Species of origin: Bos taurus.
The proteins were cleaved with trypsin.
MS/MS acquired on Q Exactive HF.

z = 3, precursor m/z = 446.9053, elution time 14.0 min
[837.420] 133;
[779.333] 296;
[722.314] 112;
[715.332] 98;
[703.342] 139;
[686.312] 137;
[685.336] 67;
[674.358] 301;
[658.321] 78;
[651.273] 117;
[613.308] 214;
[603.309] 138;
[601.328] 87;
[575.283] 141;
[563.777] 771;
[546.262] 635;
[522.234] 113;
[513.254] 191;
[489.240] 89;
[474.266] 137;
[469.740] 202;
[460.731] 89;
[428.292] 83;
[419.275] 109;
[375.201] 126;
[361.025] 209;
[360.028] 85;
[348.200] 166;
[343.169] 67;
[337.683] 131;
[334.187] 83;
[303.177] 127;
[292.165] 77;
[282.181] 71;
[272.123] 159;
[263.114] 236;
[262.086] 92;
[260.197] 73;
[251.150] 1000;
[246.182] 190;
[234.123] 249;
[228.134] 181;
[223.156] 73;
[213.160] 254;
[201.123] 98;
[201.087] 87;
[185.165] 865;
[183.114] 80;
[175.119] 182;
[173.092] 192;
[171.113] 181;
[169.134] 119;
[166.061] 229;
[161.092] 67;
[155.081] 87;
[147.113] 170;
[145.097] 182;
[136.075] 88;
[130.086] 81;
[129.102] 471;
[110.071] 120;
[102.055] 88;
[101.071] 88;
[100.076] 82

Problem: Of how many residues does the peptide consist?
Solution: A total of 13 residues.

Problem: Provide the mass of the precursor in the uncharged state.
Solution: 1337.694 Da, obtained as 3 × (m/z − 1.00728).

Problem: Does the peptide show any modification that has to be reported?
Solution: Nope.

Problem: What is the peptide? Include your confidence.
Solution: IVTSTYKGGEGAR [almost certain]

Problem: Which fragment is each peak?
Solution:
102.055	imm E
136.075	imm Y
175.119	y1
185.165	a2
213.160	b2
303.177	y3
337.683	y7++
460.731	y9-H2O++
469.740	y9++
489.240	y5
513.254	y10++
546.262	y6
563.777	y11++
613.308	y12++
674.358	y7
837.420	y8